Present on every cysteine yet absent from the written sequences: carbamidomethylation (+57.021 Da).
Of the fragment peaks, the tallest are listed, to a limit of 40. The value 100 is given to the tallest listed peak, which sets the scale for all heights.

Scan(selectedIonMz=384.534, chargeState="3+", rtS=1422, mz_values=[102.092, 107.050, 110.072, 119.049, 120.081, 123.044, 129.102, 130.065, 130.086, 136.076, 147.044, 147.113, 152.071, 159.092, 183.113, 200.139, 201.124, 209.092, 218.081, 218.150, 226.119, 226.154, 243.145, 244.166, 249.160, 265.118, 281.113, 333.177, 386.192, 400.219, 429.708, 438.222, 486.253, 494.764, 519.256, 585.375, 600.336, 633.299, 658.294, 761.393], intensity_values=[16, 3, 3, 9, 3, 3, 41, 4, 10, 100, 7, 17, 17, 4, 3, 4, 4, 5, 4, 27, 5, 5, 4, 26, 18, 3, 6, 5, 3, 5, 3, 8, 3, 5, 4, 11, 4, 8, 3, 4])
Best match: YLNKNWDAK
Certainty: 99%
Not ruled out: none
Modified residues: none | Calculated mass: 1150.5771 Da | Explained intensity: 64% | Protein's organism: Homo sapiens
Explained peaks: 129.102 [y1-H2O]; 130.086 [y1-NH3]; 136.076 [Imm-Y]; 147.113 [y1]; 159.092 [Imm-W]; 200.139 [y2-H2O]; 201.124 [y2-NH3]; 218.150 [y2]; 243.145 [int NK]; 249.160 [a2]; 333.177 [y3]; 429.708 [y7-NH3 2+]; 438.222 [y7 2+]; 486.253 [y8-NH3 2+]; 494.764 [y8 2+]; 519.256 [y4]; 633.299 [y5]; 761.393 [y6]

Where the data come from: The sample comes from Homo sapiens. The sample: strain: HEK293T; medium: DMEM with 10% fetal calf serum and 2 mM glutamine; method: Q Exactive, HCD, label-free. The technique used to fragment the peptides was HCD.